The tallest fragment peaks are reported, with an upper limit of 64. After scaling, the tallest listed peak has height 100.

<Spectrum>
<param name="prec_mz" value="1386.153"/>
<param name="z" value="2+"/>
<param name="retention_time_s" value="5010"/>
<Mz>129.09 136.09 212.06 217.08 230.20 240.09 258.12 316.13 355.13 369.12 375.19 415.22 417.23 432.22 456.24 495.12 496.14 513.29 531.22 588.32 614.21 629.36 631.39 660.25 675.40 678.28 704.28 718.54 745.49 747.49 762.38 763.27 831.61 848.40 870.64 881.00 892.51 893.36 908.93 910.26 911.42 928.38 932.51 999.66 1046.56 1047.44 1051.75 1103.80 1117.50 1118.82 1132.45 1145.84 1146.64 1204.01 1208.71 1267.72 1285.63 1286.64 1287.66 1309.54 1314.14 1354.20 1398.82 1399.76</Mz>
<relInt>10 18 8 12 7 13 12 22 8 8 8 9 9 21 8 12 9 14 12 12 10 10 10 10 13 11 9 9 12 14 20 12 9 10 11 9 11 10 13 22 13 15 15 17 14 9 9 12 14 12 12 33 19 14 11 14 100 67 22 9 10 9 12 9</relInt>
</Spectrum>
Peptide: EQESGFSYPNFSIPAANGLSSGVGGGGGK - 0.99
PTMs: none
Calculated monoisotopic mass: 2770.2835 Da
Share of listed intensity explained: 43%
Backbone bonds with an ion: 13 of 28
Organism: Mus musculus
Peak annotations:
  129.09 y1-18
  136.09 Y immonium
  230.20 a2
  240.09 b2-18
  258.12 b2
  369.12 b3-18
  375.19 y5
  415.22 y6-17
  432.22 y6
  456.24 b4-18
  513.29 y7-18 or b5-18
  531.22 b5 or y7
  588.32 y8
  660.25 b6-18
  675.40 y9
  678.28 b6
  762.38 y10
  763.27 y10 isotope
  928.38 b8
  932.51 y12
  1046.56 y13
  1047.44 y13 isotope
  1117.50 y14
  1285.63 y16
  1398.82 y17
  1399.76 y17 isotope

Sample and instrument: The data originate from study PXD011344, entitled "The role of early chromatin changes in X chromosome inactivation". In terms of species, the sample is from Mus musculus. Conditions of this sample: strain: TX1072 female embryonic stem cell line or derived clone; material: embryonic stem cell nuclear extract; extract: anti-FLAG immunoprecipitation, on-bead digest. The enzyme used for digestion was trypsin. Instrument used: Orbitrap Fusion. Fragmentation used: HCD. Fragment masses are of low resolution, good to about 0.5 m/z.